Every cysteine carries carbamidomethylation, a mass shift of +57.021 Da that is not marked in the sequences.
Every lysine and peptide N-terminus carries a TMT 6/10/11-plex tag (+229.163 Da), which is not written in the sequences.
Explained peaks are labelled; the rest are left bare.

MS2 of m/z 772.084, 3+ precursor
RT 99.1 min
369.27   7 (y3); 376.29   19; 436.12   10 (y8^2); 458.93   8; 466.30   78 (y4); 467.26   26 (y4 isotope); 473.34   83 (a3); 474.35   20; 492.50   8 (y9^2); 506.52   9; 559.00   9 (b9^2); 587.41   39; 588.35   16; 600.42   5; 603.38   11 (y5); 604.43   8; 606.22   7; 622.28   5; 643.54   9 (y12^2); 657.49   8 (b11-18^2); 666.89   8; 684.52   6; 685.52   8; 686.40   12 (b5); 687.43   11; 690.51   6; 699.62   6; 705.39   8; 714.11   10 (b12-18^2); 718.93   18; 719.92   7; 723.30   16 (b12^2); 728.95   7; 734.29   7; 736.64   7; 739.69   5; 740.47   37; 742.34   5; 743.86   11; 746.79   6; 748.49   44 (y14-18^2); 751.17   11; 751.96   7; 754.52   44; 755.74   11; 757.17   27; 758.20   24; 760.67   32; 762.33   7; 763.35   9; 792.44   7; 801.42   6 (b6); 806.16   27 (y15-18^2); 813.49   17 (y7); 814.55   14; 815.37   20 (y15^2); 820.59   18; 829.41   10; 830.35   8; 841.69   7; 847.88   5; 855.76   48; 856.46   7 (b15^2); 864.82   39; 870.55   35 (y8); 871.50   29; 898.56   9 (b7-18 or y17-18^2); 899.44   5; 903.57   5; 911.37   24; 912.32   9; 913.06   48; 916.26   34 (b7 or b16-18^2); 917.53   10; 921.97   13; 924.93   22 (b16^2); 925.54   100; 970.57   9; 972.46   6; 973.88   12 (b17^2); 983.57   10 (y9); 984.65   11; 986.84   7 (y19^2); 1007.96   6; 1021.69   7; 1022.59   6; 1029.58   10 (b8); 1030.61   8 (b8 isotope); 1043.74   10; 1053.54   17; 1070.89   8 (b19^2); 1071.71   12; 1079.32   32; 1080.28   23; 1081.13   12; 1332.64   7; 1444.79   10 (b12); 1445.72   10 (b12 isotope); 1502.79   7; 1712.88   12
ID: LASQGDS[Formyl]ISSQLGPIHPPPR - moderate, 65%; or LAS[Formyl]QGDSISSQLGPIHPPPR - very weak, 15%
The fragments leave the site open.
Protein match: Far upstream element-binding protein 2 (KHSRP, Q92945) | Position in protein: 123-142 | Taxon: Homo sapiens

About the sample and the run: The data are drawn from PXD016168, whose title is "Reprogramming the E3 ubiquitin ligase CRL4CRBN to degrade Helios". The sample was prepared from Homo sapiens. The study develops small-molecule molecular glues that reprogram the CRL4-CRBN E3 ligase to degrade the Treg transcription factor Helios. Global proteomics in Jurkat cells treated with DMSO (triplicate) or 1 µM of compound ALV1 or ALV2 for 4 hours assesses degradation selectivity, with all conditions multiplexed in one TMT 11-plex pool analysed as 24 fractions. Sample conditions: run type: fraction series; strain: Jurkat; material: cells; health: T-cell acute lymphoblastic leukemia cell line; time: 4 hours; tmt channels: vehicle (DMSO) x3, ALV1 1 µM, ALV2 1 µM; fraction: 7. Protease used: trypsin. The measurements used Orbitrap Fusion Lumos as the mass spectrometer and CID for fragmentation. Fragment tolerance: 0.5 m/z.